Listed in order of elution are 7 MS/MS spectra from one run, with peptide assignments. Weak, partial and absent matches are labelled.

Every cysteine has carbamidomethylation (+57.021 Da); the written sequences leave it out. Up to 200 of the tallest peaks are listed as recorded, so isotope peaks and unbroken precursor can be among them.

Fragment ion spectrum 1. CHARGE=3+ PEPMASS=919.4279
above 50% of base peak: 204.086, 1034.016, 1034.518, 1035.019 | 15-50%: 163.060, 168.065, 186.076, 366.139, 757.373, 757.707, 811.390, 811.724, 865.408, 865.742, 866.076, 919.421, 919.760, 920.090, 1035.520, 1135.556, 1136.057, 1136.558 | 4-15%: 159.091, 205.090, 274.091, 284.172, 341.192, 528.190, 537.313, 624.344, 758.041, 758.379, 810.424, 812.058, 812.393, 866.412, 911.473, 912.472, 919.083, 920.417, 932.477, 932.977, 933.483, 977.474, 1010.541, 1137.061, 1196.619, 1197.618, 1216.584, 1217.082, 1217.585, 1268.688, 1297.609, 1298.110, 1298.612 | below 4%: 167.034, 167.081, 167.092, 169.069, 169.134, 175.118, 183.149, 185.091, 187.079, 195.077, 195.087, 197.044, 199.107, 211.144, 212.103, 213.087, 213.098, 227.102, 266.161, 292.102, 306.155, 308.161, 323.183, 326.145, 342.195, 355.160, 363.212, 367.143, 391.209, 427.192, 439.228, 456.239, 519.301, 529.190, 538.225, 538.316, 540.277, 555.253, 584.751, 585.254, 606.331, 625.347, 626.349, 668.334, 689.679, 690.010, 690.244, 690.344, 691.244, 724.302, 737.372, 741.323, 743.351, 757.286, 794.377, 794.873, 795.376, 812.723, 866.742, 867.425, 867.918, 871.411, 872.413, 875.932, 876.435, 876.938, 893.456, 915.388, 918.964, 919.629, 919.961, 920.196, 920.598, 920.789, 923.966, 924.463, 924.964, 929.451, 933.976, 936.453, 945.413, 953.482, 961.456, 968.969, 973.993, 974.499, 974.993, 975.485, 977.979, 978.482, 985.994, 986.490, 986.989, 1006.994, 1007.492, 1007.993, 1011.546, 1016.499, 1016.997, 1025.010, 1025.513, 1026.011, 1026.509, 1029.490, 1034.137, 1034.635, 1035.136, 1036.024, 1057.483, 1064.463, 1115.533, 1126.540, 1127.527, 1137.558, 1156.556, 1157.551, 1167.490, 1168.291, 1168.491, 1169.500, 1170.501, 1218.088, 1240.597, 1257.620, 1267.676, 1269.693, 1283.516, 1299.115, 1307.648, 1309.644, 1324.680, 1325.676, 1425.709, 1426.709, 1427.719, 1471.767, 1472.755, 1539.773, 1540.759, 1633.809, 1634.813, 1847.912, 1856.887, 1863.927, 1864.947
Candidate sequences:
1. IPNNTQWVTWSPVGHK plus an N-glycan near 892 Da; its composition is open | 90%
Interpreted peaks:
159.09	imm. W
167.08	internal SP-H2O
167.09	internal GH-CO
168.07	HexNAc-2H2O oxonium
169.07	HexNAc-2H2O oxonium iso1
183.15	a2
185.09	internal SP
186.08	HexNAc-H2O oxonium
187.08	HexNAc-H2O oxonium iso1
195.09	internal GH
204.09	HexNAc oxonium
205.09	HexNAc oxonium iso1
211.14	b2
212.10	internal PN
266.16	y2-H2O
284.17	y2
308.16	b3-NH3
323.18	y3-H2O
326.15	internal PNN
341.19	y3
342.20	y3 iso1
366.14	HexHexNAc oxonium
367.14	HexHexNAc oxonium iso1
391.21	internal PVGH
427.19	internal PNNT
439.23	b4
456.24	y8^2
528.19	Hex2HexNAc oxonium
529.19	Hex2HexNAc oxonium iso1
537.31	y5
538.32	y5 iso1
555.25	internal PNNTQ
606.33	y6-H2O
624.34	y6
625.35	y6 iso1
626.35	y6 iso2
668.33	b6
689.68	Y1^3
690.01	Y1^3 iso1
690.34	Y1^3 iso2
757.37	Y2^3
757.71	Y2^3 iso1
758.04	Y2^3 iso2
758.38	Y2^3 iso3
810.42	y7
811.39	Y3^3
811.72	Y3^3 iso1
812.06	Y3^3 iso2
812.39	Y3^3 iso3
865.41	Y4^3
865.74	Y4^3 iso1
866.08	Y4^3 iso2
866.41	Y4^3 iso3
875.93	y15^2
876.44	y15^2 iso1
876.94	y15^2 iso2
893.46	y8-H2O
911.47	y8
912.47	y8 iso1
919.42	precursor^3
919.76	precursor^3 iso1
920.09	precursor^3 iso2
920.42	precursor^3 iso3
932.48	Y0^2
932.98	Y0^2 iso1
933.48	Y0^2 iso2
936.45	b8-NH3
953.48	b8
1010.54	y9
1011.55	y9 iso1
1034.02	Y1^2
1034.52	Y1^2 iso1
1035.02	Y1^2 iso2
1035.52	Y1^2 iso3
1135.56	Y2^2
1136.06	Y2^2 iso1
1136.56	Y2^2 iso2
1137.06	Y2^2 iso3
1196.62	y10
1197.62	y10 iso1
1216.58	Y3^2
1217.08	Y3^2 iso1
1217.59	Y3^2 iso2
1218.09	Y3^2 iso3
1297.61	Y4^2
1298.11	Y4^2 iso1
1298.61	Y4^2 iso2
1299.12	Y4^2 iso3
1307.65	y11-NH3
1324.68	y11
1325.68	y11 iso1
1539.77	y13

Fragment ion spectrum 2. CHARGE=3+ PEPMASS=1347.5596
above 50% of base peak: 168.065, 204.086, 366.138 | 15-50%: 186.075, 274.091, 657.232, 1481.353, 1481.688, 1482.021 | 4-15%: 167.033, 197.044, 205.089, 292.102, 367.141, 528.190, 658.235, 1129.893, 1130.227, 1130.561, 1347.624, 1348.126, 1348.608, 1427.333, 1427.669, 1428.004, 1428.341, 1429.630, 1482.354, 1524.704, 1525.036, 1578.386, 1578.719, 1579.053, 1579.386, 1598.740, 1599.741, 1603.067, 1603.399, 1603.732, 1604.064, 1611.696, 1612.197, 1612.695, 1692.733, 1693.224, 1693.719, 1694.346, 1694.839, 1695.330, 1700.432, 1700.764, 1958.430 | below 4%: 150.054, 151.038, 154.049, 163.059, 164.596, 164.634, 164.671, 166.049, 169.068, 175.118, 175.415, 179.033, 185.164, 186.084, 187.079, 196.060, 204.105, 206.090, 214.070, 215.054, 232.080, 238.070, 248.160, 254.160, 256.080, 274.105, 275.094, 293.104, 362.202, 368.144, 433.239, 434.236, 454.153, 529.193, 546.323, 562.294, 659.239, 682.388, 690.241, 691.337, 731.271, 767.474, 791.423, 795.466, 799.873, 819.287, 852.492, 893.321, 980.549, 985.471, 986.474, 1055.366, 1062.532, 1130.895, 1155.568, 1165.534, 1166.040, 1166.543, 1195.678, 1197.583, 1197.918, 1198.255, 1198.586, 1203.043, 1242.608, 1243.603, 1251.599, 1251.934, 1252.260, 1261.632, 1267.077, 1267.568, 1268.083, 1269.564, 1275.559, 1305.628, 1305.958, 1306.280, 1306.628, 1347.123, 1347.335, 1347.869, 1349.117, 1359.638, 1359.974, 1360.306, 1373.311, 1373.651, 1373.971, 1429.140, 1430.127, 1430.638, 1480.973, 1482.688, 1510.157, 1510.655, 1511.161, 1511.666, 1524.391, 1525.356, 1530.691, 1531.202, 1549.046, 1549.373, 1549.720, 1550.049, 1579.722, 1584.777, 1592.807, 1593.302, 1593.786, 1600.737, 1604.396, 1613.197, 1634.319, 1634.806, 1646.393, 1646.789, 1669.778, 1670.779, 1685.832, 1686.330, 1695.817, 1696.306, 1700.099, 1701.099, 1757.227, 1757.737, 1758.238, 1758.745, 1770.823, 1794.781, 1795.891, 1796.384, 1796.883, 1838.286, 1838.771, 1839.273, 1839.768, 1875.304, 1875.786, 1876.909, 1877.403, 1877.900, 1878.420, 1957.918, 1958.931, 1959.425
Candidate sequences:
1. EN(+1913.68)LTAPGSDSAVFFEQGTTR | 90%
Interpreted peaks:
168.07	HexNAc-2H2O oxonium
169.07	HexNAc-2H2O oxonium iso1
175.12	y1
186.08	HexNAc-H2O oxonium
187.08	HexNAc-H2O oxonium iso1
204.09	HexNAc oxonium
205.09	HexNAc oxonium iso1
206.09	HexNAc oxonium iso2
274.09	NeuAc-H2O oxonium
274.11	internal DSA
275.09	NeuAc-H2O oxonium iso1
292.10	NeuAc oxonium
293.10	NeuAc oxonium iso1
366.14	HexHexNAc oxonium
367.14	HexHexNAc oxonium iso1
368.14	HexHexNAc oxonium iso2
528.19	Hex2HexNAc oxonium
529.19	Hex2HexNAc oxonium iso1
562.29	y5
657.23	HexHexNAcNeuAc oxonium
658.24	HexHexNAcNeuAc oxonium iso1
659.24	HexHexNAcNeuAc oxonium iso2
985.47	y8
986.47	y8 iso1
1165.53	Y1^2
1166.04	Y1^2 iso1
1166.54	Y1^2 iso2
1242.61	y11
1243.60	y11 iso1
1267.08	Y2^2
1267.57	Y2^2 iso1
1429.14	Y4^2
1429.63	Y4^2 iso1
1430.13	Y4^2 iso2
1430.64	Y4^2 iso3
1510.16	Y5^2
1510.66	Y5^2 iso1
1511.16	Y5^2 iso2
1511.67	Y5^2 iso3
1598.74	y15
1599.74	y15 iso1
1600.74	y15 iso2
1669.78	y16
1670.78	y16 iso1

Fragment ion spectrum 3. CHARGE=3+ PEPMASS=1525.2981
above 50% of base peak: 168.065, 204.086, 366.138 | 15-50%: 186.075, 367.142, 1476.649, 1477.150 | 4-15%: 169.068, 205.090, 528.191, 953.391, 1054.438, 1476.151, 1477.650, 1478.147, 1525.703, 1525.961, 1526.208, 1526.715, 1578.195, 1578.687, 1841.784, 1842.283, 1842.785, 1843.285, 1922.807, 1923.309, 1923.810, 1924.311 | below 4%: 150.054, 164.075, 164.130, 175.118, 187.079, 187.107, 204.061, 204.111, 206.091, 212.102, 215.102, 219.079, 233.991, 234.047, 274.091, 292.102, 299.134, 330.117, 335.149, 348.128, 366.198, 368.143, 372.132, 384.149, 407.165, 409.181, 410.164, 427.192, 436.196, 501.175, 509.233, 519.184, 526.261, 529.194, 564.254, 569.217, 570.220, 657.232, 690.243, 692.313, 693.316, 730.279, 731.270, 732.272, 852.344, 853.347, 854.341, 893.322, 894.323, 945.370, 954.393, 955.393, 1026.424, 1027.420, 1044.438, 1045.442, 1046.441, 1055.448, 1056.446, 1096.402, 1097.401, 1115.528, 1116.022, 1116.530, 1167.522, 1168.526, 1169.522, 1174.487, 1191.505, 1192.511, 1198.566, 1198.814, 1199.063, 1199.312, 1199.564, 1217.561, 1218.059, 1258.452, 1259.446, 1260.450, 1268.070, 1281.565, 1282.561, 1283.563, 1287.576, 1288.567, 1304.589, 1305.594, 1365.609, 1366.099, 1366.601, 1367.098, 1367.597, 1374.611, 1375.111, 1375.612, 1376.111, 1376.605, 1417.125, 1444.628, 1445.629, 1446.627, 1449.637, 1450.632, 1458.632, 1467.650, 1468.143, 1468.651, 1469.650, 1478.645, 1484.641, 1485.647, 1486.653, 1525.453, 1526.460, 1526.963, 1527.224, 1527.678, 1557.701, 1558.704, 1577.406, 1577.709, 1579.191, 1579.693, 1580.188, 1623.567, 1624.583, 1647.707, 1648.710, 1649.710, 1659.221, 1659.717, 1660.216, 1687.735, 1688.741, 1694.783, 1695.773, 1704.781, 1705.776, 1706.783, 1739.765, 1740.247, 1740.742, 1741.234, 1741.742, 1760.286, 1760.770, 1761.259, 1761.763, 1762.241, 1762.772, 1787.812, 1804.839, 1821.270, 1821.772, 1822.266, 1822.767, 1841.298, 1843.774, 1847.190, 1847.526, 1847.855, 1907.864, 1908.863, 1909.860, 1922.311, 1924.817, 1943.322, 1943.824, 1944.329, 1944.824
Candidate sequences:
1. DVGSCPNSQVFLYN(+1825.66)LTTCQQTCR | 90%
Interpreted peaks:
168.07	HexNAc-2H2O oxonium
169.07	HexNAc-2H2O oxonium iso1
175.12	y1
186.08	HexNAc-H2O oxonium
187.08	HexNAc-H2O oxonium iso1
204.09	HexNAc oxonium
205.09	HexNAc oxonium iso1
206.09	HexNAc oxonium iso2
212.10	internal PN
299.13	internal PNS
335.15	y2
366.14	HexHexNAc oxonium
367.14	HexHexNAc oxonium iso1
368.14	HexHexNAc oxonium iso2
372.13	internal CPN
427.19	internal PNSQ
436.20	y3
526.26	internal PNSQV
528.19	Hex2HexNAc oxonium
529.19	Hex2HexNAc oxonium iso1
564.25	y4
692.31	y5
693.32	y5 iso1
852.34	y6
853.35	y6 iso1
953.39	y7
954.39	y7 iso1
955.39	y7 iso2
1044.44	b10
1045.44	b10 iso1
1046.44	b10 iso2
1054.44	y8
1055.45	y8 iso1
1056.45	y8 iso2
1167.52	y9
1168.53	y9 iso1
1169.52	y9 iso2
1191.51	b11
1192.51	b11 iso1
1281.57	y10
1282.56	y10 iso1
1283.56	y10 iso2
1304.59	b12
1305.59	b12 iso1
1374.61	Y0^2
1375.11	Y0^2 iso1
1375.61	Y0^2 iso2
1376.11	Y0^2 iso3
1444.63	y11
1445.63	y11 iso1
1446.63	y11 iso2
1467.65	b13
1468.65	b13 iso1
1469.65	b13 iso2
1476.15	Y1^2
1476.65	Y1^2 iso1
1477.15	Y1^2 iso2
1477.65	Y1^2 iso3
1557.70	y12
1558.70	y12 iso1
1704.78	y13
1705.78	y13 iso1
1706.78	y13 iso2

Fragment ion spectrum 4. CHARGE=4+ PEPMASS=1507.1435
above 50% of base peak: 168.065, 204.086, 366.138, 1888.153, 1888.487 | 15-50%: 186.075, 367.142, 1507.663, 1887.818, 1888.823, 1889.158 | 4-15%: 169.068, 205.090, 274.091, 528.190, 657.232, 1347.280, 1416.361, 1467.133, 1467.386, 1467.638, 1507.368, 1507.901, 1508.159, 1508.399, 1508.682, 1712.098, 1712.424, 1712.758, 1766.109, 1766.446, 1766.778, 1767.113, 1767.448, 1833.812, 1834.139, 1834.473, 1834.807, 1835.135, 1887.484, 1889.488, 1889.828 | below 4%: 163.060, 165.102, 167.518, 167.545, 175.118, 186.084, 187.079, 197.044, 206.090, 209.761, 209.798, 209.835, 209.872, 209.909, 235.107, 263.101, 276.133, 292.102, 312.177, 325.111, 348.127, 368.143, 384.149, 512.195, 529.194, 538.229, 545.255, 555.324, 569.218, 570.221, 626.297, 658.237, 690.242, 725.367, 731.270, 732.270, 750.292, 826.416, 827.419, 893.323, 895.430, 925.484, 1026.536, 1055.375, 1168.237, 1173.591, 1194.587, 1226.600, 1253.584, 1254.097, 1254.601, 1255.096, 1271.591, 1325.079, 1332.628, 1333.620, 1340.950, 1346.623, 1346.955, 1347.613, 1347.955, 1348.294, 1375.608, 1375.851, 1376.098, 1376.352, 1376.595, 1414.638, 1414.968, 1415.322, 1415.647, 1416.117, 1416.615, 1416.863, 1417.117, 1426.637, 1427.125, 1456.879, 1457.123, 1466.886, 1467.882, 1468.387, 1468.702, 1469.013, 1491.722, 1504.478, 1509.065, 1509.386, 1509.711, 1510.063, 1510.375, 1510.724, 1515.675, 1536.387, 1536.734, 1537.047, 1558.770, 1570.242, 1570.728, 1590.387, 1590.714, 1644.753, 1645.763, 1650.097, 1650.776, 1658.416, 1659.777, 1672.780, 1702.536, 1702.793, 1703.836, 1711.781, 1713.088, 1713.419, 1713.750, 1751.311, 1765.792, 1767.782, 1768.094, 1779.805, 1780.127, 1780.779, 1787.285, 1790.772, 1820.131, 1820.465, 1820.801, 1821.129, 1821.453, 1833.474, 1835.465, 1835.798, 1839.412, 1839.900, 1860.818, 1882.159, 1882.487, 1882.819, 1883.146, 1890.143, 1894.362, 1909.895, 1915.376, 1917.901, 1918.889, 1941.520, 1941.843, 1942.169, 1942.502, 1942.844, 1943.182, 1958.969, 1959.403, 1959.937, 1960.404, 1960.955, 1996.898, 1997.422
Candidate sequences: unidentified

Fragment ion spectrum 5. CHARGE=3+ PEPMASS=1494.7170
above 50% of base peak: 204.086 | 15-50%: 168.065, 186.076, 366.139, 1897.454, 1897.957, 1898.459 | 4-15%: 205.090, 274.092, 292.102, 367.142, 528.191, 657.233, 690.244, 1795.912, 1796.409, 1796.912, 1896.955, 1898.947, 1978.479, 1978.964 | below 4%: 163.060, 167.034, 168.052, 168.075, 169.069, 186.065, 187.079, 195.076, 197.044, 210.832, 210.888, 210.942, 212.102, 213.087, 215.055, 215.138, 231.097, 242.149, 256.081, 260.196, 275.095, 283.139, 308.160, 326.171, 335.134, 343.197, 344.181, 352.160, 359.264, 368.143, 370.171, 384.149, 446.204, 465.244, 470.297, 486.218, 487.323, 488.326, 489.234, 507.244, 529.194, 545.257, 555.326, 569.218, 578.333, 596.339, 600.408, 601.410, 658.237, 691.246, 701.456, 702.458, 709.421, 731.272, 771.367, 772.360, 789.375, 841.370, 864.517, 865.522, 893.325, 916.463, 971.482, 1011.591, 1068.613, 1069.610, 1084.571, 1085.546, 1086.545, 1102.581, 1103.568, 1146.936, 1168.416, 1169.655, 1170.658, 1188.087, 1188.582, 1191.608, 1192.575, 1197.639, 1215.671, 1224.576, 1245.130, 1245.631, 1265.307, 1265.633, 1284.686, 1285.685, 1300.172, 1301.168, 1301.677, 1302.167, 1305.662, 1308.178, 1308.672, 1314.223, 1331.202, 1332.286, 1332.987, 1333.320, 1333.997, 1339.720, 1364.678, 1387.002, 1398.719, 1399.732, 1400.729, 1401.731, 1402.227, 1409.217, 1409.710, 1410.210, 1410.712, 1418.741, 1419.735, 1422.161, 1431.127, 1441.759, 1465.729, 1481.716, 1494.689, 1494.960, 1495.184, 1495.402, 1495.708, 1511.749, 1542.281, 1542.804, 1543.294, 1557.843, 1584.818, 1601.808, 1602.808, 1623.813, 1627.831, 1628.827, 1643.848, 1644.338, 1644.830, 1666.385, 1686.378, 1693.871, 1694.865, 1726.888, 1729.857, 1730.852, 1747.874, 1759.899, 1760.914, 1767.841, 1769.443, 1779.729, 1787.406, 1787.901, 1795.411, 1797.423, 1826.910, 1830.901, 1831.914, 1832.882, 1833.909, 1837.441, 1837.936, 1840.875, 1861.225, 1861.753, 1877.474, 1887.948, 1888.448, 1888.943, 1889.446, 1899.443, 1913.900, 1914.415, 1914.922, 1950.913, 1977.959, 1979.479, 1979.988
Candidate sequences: none found

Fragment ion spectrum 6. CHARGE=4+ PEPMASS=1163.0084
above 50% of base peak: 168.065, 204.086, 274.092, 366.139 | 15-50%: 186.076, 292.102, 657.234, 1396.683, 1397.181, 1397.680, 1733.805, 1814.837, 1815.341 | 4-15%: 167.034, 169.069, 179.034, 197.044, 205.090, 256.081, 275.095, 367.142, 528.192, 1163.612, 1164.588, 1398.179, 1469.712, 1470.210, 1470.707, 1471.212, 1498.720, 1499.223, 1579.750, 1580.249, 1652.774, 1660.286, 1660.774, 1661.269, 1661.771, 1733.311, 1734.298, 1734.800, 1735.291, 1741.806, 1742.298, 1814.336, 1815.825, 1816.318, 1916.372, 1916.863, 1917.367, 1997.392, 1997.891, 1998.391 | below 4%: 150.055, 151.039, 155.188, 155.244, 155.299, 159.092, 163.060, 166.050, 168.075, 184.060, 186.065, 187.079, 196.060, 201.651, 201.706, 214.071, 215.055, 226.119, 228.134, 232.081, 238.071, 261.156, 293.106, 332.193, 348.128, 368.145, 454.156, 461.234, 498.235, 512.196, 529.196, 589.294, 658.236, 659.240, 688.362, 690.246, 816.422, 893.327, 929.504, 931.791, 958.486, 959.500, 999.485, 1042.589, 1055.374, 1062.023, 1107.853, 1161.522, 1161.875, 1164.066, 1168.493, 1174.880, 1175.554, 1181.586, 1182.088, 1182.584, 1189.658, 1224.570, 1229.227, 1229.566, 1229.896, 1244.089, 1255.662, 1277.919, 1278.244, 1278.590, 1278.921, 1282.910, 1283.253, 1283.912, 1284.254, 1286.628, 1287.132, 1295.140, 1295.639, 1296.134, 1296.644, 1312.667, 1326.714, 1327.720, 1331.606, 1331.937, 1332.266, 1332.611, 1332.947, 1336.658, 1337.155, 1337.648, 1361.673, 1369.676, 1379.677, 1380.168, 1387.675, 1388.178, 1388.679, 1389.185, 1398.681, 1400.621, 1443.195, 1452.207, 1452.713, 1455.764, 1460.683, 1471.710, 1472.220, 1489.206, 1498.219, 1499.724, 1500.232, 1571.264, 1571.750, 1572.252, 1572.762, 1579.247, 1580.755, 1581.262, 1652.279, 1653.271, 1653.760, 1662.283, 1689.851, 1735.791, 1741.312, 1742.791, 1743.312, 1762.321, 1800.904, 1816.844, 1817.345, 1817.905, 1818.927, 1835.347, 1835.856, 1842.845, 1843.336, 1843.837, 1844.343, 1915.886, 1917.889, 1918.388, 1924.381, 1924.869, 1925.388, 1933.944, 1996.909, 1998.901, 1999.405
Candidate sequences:
1. LN(+2059.73)WTAADQAYEHFIIQVQEANK | 90%
Interpreted peaks:
159.09	imm. W
168.07	HexNAc-2H2O oxonium
169.07	HexNAc-2H2O oxonium iso1
186.08	HexNAc-H2O oxonium
187.08	HexNAc-H2O oxonium iso1
204.09	HexNAc oxonium
205.09	HexNAc oxonium iso1
228.13	b2
261.16	y2
274.09	NeuAc-H2O oxonium
275.10	NeuAc-H2O oxonium iso1
292.10	NeuAc oxonium
293.11	NeuAc oxonium iso1
332.19	y3
366.14	HexHexNAc oxonium
367.14	HexHexNAc oxonium iso1
368.15	HexHexNAc oxonium iso2
461.23	y4
512.20	HexHexNAcFuc oxonium
528.19	Hex2HexNAc oxonium
529.20	Hex2HexNAc oxonium iso1
589.29	y5
657.23	HexHexNAcNeuAc oxonium
658.24	HexHexNAcNeuAc oxonium iso1
659.24	HexHexNAcNeuAc oxonium iso2
688.36	y6
816.42	y7
929.50	y8
1181.59	y20^2
1182.09	y20^2 iso1
1182.58	y20^2 iso2
1189.66	y10
1295.14	Y0^2
1295.64	Y0^2 iso1
1296.13	Y0^2 iso2
1296.64	Y0^2 iso3
1326.71	y11
1327.72	y11 iso1
1396.68	Y1^2
1397.18	Y1^2 iso1
1397.68	Y1^2 iso2
1398.18	Y1^2 iso3
1455.76	y12
1469.71	Y1+Fuc^2
1470.21	Y1+Fuc^2 iso1
1470.71	Y1+Fuc^2 iso2
1471.21	Y1+Fuc^2 iso3
1498.22	Y2^2
1498.72	Y2^2 iso1
1499.22	Y2^2 iso2
1499.72	Y2^2 iso3
1579.25	Y3^2
1579.75	Y3^2 iso1
1580.25	Y3^2 iso2
1580.76	Y3^2 iso3
1660.29	Y4^2
1660.77	Y4^2 iso1
1661.27	Y4^2 iso2
1661.77	Y4^2 iso3
1741.31	Y5^2
1741.81	Y5^2 iso1
1742.30	Y5^2 iso2
1742.79	Y5^2 iso3

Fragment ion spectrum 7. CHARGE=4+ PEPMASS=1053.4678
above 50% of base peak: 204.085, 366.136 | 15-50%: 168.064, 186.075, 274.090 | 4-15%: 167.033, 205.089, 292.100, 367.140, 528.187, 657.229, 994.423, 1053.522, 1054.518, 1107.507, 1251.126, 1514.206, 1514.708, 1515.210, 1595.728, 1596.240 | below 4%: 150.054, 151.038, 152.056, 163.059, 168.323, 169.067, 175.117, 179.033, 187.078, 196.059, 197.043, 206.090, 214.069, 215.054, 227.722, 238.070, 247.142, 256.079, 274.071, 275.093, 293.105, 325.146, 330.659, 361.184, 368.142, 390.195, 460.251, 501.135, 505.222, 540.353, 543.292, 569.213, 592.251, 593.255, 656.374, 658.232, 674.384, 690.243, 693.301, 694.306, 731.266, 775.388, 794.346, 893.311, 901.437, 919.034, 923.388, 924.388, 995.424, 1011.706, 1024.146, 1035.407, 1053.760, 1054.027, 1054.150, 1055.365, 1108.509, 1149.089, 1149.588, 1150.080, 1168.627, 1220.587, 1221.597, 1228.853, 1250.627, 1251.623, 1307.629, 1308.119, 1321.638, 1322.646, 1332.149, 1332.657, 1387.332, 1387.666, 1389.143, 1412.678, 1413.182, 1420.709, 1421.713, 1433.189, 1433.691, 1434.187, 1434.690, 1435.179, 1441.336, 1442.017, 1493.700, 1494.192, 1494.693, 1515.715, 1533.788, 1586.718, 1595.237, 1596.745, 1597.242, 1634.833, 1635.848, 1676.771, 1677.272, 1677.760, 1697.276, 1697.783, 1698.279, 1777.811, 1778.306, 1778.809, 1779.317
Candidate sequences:
1. FVN(+2116.76)VTIVTILAETTSDNEK | 90%
Interpreted peaks:
168.06	HexNAc-2H2O oxonium
169.07	HexNAc-2H2O oxonium iso1
186.08	HexNAc-H2O oxonium
187.08	HexNAc-H2O oxonium iso1
204.09	HexNAc oxonium
205.09	HexNAc oxonium iso1
206.09	HexNAc oxonium iso2
274.09	NeuAc-H2O oxonium
275.09	NeuAc-H2O oxonium iso1
292.10	NeuAc oxonium
293.11	NeuAc oxonium iso1
366.14	HexHexNAc oxonium
367.14	HexHexNAc oxonium iso1
368.14	HexHexNAc oxonium iso2
390.20	y3
460.25	b4
505.22	y4
528.19	Hex2HexNAc oxonium
592.25	y5
593.26	y5 iso1
657.23	HexHexNAcNeuAc oxonium
658.23	HexHexNAcNeuAc oxonium iso1
693.30	y6
694.31	y6 iso1
794.35	y7
923.39	y8
924.39	y8 iso1
994.42	y9
995.42	y9 iso1
1107.51	y10
1108.51	y10 iso1
1149.09	Y1^2
1149.59	Y1^2 iso1
1150.08	Y1^2 iso2
1220.59	y11
1221.60	y11 iso1
1250.63	Y2^2
1251.13	Y2^2 iso1
1251.62	Y2^2 iso2
1321.64	y12
1322.65	y12 iso1
1412.68	Y4^2
1413.18	Y4^2 iso1
1420.71	y13
1421.71	y13 iso1
1493.70	Y5^2
1494.19	Y5^2 iso1
1494.69	Y5^2 iso2
1634.83	y15
1635.85	y15 iso1

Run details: Digested with trypsin. Fragmentation by HCD.